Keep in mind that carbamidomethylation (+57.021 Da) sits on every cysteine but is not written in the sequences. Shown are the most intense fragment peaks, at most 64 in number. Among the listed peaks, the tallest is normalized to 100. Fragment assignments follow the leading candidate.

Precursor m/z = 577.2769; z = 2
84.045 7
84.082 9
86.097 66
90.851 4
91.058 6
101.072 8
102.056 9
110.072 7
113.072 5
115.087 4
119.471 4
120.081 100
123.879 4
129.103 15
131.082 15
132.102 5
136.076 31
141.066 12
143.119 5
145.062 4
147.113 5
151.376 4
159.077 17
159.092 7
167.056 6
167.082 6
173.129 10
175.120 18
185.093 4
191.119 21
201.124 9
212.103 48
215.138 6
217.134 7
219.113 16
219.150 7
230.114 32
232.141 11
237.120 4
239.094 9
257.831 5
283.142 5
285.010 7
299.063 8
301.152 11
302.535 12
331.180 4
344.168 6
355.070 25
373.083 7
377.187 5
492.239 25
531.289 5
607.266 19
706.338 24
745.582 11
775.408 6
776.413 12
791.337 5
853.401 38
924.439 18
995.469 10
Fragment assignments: 175.120 (y1), 492.239 (y3), 607.266 (y4), 706.338 (y5), 853.401 (y6), 924.439 (y7), 995.469 (y8), 159.077 (b2), 230.114 (b3), 301.152 (b4), 344.168 (y2-NH3), 141.066 (b2-H2O), 212.103 (b3-H2O), 283.142 (b4-H2O), 131.082 (a2), 191.119 (internal-AF-CO), 219.113 (internal-AF), 120.081 (Imm-F), 159.092 (Imm-W)
Interpretation: ASAAFVDMWR (0.99)
PTMs: none; Chemical formula: C52H76N14O14S; Calculated monoisotopic mass: 1152.5386 Da; Protein's organism: Toxoplasma gondii; Precursor neutral mass: 1152.539 Da

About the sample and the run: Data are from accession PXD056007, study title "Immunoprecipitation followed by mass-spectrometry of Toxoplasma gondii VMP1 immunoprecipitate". The biological source of the sample is Toxoplasma gondii RH. Experimental condition: strain: RH TIR1; material: tachyzoites grown in human foreskin fibroblasts; genotype: VMP1 auxin-inducible degron, HA-tagged; treatment: no auxin (IAA); time: 48 h post-infection; extract: anti-HA immunoprecipitate. The protease here was trypsin. MS instrument: Q Exactive HF | fragmentation: HCD.